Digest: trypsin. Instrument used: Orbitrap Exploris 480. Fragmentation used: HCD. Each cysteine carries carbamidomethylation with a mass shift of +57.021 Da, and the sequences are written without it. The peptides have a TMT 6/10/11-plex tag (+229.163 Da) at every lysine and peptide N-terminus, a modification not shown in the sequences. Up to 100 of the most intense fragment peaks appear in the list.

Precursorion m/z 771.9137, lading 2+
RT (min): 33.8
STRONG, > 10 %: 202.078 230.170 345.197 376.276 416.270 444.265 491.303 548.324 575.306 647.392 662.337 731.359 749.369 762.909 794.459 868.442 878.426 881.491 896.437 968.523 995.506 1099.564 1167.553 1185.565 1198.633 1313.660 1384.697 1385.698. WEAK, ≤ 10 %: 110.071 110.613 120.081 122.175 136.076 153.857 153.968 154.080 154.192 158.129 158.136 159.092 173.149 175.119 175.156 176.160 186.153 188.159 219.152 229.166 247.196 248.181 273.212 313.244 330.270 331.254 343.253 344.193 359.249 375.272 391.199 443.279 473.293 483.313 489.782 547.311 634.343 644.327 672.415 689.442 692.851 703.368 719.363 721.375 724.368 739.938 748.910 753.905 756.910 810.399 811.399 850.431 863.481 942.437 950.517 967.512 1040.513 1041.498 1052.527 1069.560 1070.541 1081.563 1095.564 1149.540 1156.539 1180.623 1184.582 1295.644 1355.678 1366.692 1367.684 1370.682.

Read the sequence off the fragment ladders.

For precursor m/z 771.9137 and charge 2+: neutral mass 1541.813 Da.

y ladder, read from the C-terminal end, beginning with water plus a proton (19.018):
y1 376.276: +357.258 = K(+229.16)
y2 491.303: +115.027 = D
y3 548.324: +57.021 = G
y4 647.392: +99.068 = V
y5 794.459: +147.067 = F
y6 881.491: +87.032 = S
y7 968.523: +87.032 = S
y8 1099.564: +131.041 = M
y9 1198.633: +99.069 = V
From the last y ion to the whole peptide (MH+): 344.19 = D with the terminal +229.16

Starting from a proton (1.007), the b series reads from the N-terminus:
b1 345.197: +344.190 = D with the terminal +229.16
b2 444.265: +99.068 = V
b3 575.306: +131.041 = M
b4 662.337: +87.031 = S
b5 749.369: +87.032 = S
b6 896.437: +147.068 = F
b7 995.506: +99.069 = V
b8 1052.527: +57.021 = G
b9 1167.553: +115.026 = D
Subtracting water and the last b ion from MH+: 357.26 = K(+229.16)

With a calculated mass of 1541.817 Da, DVMSSFVGDK is the matched peptide.

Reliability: 99%
Labelled peaks: {"immonium F": 120.081, "whole tag": 230.170, "b1": 345.197, "y1-NH3": 359.249, "y1": 376.276, "int. SFVG": 391.199, "a2": 416.270, "b2": 444.265, "y2-H2O": 473.293, "y2": 491.303, "a3": 547.311, "y3": 548.324, "b3": 575.306, "a4": 634.343, "b4-H2O": 644.327, "y4": 647.392, "b4": 662.337, "a5": 721.375, "b5-H2O": 731.359, "b5": 749.369, "p-H2O^2": 762.909, "y5": 794.459, "y6-H2O": 863.481, "a6": 868.442, "b6-H2O": 878.426, "y6": 881.491, "b6": 896.437, "y7-H2O": 950.517, "a7": 967.512, "y7": 968.523, "b7": 995.506, "b8": 1052.527, "y8-H2O": 1081.563, "y8": 1099.564, "b9-H2O": 1149.540, "b9": 1167.553, "y9-H2O": 1180.623, "y9": 1198.633}